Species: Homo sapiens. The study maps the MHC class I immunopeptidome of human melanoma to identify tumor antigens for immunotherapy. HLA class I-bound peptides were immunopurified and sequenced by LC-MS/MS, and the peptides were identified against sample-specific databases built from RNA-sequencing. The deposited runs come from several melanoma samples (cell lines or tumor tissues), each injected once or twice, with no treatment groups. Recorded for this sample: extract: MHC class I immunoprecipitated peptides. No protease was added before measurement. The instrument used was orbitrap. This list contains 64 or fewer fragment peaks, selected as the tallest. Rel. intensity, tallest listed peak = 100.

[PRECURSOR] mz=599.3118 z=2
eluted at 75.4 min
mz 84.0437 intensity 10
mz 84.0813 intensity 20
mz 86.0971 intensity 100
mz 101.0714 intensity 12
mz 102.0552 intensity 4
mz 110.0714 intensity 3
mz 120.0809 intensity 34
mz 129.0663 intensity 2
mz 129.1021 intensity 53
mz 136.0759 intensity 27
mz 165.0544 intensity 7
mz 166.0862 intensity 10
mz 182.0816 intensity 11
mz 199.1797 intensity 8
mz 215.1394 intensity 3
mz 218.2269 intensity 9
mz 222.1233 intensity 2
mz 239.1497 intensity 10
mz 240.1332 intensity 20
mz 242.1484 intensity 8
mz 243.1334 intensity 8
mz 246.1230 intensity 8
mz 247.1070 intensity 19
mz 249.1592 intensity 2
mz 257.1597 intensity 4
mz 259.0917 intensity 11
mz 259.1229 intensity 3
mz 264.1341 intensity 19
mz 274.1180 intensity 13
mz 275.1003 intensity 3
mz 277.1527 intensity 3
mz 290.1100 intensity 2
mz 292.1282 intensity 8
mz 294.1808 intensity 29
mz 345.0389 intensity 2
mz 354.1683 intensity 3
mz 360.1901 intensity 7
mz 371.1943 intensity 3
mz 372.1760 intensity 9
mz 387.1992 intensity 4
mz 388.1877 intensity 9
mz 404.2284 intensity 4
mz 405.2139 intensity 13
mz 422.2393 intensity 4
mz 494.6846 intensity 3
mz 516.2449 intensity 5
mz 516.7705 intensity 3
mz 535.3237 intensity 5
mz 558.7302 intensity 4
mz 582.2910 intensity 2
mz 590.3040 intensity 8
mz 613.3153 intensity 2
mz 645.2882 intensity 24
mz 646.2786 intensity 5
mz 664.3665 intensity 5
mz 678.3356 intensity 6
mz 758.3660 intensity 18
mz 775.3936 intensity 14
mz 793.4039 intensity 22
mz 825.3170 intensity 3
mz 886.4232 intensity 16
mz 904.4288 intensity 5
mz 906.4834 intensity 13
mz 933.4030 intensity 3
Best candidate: QYIEELQKF
Posterior probability: 0.99
Other contenders: none
Modified residues: none
Formula: C56H84N12O17
Monoisotopic mass: 1196.6077 Da
Error: +1.1 ppm
Source protein: Ras-specific guanine nucleotide-releasing factor RalGPS2 (RALGPS2, Q86X27)
Protein's organism: Homo sapiens
Matched peaks: 86.0971: imm(L/I), 120.0809: imm(F), 294.1808: y2, 136.0759: imm(Y), 645.2882: b5-H2O, 793.4039: y6, 84.0813: imm(K-NH3), 264.1341: a2, 758.3660: b6-H2O, 886.4232: b7-H2O, 775.3936: y6-H2O, 274.1180: b2-H2O, 405.2139: b3, 906.4834: y7, 101.0714: a1, 259.0917: int EE, 84.0437: imm(E-H2O), 166.0862: y1, 372.1760: int IEE, 388.1877: b3-NH3, 243.1334: int IE, 292.1282: b2, 590.3040: precursor-H2O²⁺, 242.1484: int LQ, 664.3665: y5, 535.3237: y4, 516.2449: b4-H2O, 404.2284: y3-H2O, 422.2393: y3, 102.0552: imm(E), 387.1992: b3-H2O, 257.1597: int QK, 371.1943: int ELQ, 516.7705: b8²⁺, 354.1683: int IEE-H2O, 215.1394: int IE-CO, 275.1003: b2-NH3, 277.1527: y2-NH3